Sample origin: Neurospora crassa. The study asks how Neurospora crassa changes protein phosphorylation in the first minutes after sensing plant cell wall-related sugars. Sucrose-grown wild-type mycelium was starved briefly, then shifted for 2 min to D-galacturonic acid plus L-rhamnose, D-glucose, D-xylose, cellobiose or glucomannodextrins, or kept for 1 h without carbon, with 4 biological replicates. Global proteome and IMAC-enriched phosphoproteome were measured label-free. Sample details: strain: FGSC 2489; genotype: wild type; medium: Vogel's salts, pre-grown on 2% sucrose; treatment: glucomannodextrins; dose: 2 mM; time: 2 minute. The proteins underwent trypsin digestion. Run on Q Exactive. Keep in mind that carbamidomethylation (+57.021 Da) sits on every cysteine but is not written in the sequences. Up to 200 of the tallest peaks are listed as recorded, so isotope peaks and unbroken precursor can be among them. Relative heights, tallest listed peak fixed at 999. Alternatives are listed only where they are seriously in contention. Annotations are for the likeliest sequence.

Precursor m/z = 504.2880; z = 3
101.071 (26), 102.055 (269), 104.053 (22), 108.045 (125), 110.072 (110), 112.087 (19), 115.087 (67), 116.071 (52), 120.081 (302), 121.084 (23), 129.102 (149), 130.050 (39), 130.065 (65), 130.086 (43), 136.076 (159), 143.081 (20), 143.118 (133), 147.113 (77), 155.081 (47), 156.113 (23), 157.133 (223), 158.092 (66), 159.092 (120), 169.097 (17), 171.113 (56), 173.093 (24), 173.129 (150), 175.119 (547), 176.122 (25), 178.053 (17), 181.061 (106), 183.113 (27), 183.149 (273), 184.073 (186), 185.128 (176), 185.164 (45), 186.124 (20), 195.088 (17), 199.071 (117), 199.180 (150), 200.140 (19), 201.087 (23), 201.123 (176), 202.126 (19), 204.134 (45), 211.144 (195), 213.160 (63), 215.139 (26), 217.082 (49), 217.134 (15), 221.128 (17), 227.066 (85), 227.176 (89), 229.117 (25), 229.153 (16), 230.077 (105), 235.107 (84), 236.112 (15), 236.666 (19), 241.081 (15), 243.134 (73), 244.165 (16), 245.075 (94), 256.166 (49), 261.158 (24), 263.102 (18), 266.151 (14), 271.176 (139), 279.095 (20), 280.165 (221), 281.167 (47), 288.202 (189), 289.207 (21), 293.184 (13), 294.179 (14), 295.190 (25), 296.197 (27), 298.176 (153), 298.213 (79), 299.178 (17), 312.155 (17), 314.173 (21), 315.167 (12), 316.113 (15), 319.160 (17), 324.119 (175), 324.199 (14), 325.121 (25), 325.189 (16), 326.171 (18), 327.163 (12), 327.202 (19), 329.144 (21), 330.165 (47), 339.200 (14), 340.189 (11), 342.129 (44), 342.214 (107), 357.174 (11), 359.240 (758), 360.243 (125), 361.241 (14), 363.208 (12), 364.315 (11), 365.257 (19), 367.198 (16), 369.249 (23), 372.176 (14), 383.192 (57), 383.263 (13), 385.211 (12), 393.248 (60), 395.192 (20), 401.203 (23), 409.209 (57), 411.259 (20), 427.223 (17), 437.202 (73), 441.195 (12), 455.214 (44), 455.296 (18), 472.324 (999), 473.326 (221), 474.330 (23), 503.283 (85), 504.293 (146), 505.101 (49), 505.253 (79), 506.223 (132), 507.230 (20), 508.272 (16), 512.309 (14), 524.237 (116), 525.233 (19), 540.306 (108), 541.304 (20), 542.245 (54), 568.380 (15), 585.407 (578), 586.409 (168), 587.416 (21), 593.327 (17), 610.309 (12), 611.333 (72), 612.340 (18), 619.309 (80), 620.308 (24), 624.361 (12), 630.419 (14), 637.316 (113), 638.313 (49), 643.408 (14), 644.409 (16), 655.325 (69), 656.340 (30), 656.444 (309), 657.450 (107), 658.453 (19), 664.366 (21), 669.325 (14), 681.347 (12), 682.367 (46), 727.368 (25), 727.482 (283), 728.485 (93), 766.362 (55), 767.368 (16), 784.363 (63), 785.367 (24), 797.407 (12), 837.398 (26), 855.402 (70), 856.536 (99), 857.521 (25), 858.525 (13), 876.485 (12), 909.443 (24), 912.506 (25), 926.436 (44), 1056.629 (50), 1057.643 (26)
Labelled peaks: y4 472.324; y3 359.240; y5 585.407; y1 175.119; y6 656.444; y7 727.482; internal-PL-CO 183.149; a1 102.055; internal-AL-CO 157.133; y4 M+1 473.326; internal-PLS-H2O 280.165; internal-PL 211.144; y2 288.202; internal-AL 185.128; internal-LS 201.123; b3-H2O 324.119; y5 M+1 586.409; internal-PLS 298.176; internal-LI-CO 199.180; internal-LS-CO 173.129; y2-NH3 271.176; y3 M+1 360.243; b5-H2O 524.237; b6-H2O 637.316; y6 M+1 657.450; y3-NH3 342.214; y8 856.536; b2 245.075; y7 M+1 728.485; internal-LI 227.176; b2-H2O 227.066; internal-ALI 298.213; b4-H2O 437.202; internal-LE 243.134; b8 855.402; b6 655.325; internal-AA-CO 115.087; y1-NH3 158.092; b7 784.363; b7-H2O 766.362; b5 542.245; y10 1056.629; a2 217.082; internal-AAL 256.166; internal-PLS-H2O M+1 281.167; internal-SLE 330.165; b4 455.214; b3 342.129; b9 926.436; internal-LS-H2O 183.113; internal-LE-CO 215.139; b8-H2O 837.398; y1 M+1 176.122; b3-H2O M+1 325.121; internal-EA-CO 173.093; b7 M+1 785.367; internal-AALI 369.249; internal-SLEA 401.203; y4 M+2 474.330; internal-EA 201.087; internal-LEA 314.173; y2 M+1 289.207; y5 M+2 587.416; internal-PLSL 411.259; internal-AA 143.081; y4²⁺ 236.666; internal-LS M+1 202.126; immonium R-NH3 112.087; y6 M+2 658.453; y4-NH3 455.296; internal-DPL 326.171; internal-SLE-H2O 312.155; internal-PLS M+1 299.178; b7-H2O M+1 767.368; y5-NH3 568.380
Top hit: EDPLSLEAALIAIR
Estimated probability: 99%
Modified residues: none; Elemental formula: C67H115N17O22; Precursor mass error: +1.3 ppm; Backbone bonds with an ion: 12 of 13; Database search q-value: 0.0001; Protein match: Ubiquitin-conjugating enzyme E2 (NCU10477, A7UWM6); Residues: 121-134; Residues the ladder does not order: E1-D2